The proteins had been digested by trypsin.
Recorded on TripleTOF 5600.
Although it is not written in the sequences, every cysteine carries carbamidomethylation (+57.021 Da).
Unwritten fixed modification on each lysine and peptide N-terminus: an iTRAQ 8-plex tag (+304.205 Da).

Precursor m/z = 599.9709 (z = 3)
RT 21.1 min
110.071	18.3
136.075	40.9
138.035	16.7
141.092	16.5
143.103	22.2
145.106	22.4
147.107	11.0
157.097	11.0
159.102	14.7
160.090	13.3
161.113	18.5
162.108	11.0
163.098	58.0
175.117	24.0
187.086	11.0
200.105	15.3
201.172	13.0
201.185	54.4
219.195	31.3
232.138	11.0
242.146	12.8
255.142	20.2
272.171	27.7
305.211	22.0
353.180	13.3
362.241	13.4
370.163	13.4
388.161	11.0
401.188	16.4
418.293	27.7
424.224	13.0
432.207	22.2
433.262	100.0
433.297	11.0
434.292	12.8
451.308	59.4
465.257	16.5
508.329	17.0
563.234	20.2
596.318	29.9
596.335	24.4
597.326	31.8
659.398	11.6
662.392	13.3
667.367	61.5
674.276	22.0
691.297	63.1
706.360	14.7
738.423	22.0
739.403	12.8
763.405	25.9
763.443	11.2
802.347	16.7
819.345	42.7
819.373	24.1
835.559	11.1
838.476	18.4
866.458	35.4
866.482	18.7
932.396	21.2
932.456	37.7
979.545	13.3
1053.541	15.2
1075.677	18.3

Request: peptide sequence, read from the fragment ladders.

The precursor m/z of 599.9709 at charge 3+ translates to a neutral mass of 1796.891 Da.

y ladder as read from the C-terminus, with water plus a proton (19.018) as the base:
y1 175.117: +156.099 = R
y2 272.171: +97.054 = P
y3 432.207: +160.036 = C(+57.02)
y4 563.234: +131.027 = M
y5 691.297: +128.063 = Q
y6 819.373: +128.076 = Q
y7 932.456: +113.083 = L/I
From the last y ion to the whole peptide (MH+): 865.44 = an unresolved gap

b ions read from the N-terminal end; the starting point is a proton (1.007):
b2 596.335: +595.328 = a gap that may be Q + Y, after taking off the terminal +304.21 (this step gives no order)
b3 667.367: +71.032 = A
b4 738.423: +71.056 = A

The complement of y 932.456 lies 128.03 from b 738.423: Q

The steps fix (595.328 Da)AAQLQQMCPR, where a mass stands for residues that they leave open. Each L may be isoleucine.

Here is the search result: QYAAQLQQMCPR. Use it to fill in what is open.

Gap 595.328 -> [+304.2054]-QY (595.327)
Whole peptide: calculated 1796.897 Da, measured 1796.891.

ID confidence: confident
Labelled peaks:
y1: 175.117
y2: 272.171
y3: 432.207
y4: 563.234
y5: 691.297
y6: 819.373
y7: 932.456
b2: 596.335
b3: 667.367
b4: 738.423
b5: 866.458
b6: 979.545
y2-17: 255.142
y5-17: 674.276
y6-17: 802.347
int(QQM): 388.161
imm Y: 136.075
tag ion: 305.211